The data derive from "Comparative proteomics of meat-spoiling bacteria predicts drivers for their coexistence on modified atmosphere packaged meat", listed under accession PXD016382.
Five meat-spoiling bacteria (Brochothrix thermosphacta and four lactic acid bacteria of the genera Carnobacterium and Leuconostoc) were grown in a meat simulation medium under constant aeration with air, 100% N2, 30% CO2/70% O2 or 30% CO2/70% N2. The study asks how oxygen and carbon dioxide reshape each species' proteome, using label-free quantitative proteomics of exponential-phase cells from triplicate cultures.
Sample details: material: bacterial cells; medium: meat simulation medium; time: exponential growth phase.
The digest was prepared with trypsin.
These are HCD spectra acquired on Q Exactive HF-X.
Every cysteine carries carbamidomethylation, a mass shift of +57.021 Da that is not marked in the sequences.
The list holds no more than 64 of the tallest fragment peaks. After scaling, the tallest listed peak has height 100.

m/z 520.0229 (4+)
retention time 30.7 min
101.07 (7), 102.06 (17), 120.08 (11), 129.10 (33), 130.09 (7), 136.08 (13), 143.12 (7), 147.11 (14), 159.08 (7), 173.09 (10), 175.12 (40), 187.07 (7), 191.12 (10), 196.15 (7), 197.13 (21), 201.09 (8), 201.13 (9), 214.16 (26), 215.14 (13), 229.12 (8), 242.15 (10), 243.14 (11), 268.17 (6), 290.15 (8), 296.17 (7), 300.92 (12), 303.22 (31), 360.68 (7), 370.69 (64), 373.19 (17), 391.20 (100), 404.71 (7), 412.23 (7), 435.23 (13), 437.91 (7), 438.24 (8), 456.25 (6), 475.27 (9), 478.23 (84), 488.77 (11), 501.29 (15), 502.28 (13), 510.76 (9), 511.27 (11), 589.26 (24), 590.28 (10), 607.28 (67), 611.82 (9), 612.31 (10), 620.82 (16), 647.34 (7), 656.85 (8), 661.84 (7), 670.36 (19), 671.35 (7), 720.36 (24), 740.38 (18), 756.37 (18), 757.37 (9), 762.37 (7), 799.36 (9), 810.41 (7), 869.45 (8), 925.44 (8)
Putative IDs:
* QIAEKNEKDTTVLESTDR (0.90)
Formula: C85H145N25O35 | Monoisotopic mass: 2076.0335 Da | Mass error: +13.9 ppm | Share of listed intensity explained: 51% | Bonds covered: 8 of 17 | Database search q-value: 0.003 | Taxon: Carnobacterium maltaromaticum | Precursor neutral mass: 2076.062 Da
Explained peaks:
101.07 a1
102.06 immonium E
173.09 int AE-CO
175.12 y1
201.09 int AE
201.13 int TV
214.16 a2
215.14 int LE-CO
242.15 b2
243.14 int LE
290.15 y2
296.17 b3-NH3
360.68 y6(2+)
373.19 y3-H2O
391.20 y3
478.23 y4
511.27 y9(2+)
589.26 y5-H2O
607.28 y5
620.82 b11-H2O(2+)
670.36 b12-H2O(2+)
720.36 y6